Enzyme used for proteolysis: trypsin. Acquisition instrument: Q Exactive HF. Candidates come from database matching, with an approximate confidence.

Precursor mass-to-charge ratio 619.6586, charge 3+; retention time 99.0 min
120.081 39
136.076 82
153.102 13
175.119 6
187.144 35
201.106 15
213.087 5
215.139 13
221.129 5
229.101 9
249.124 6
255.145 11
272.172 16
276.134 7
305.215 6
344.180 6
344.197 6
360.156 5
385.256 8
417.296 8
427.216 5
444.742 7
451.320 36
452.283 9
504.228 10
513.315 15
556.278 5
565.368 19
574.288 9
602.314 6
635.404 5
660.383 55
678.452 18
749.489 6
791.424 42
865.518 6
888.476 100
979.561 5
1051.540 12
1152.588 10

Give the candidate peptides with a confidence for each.
TLETFLTYPMFQIPR
ID confidence: 0.99
Other possibilities: -

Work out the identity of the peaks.
120.081,imm F
136.076,imm Y
175.119,y1
187.144,a2
201.106,PM-CO internal
215.139,b2
221.129,TF-CO internal
229.101,PM internal
249.124,TF internal
255.145,y2-NH3
272.172,y2
276.134,FQ internal
344.180,b3
385.256,y3
427.216,b4-H2O
444.742,y7^2+
504.228,PMFQ internal
513.315,y4
574.288,b5-H2O
660.383,y5
791.424,y6
888.476,y7
1051.540,y8
1152.588,y9

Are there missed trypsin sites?
No.

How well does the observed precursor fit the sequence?
Calculated m/z: 619.6587; error: -0.1 ppm.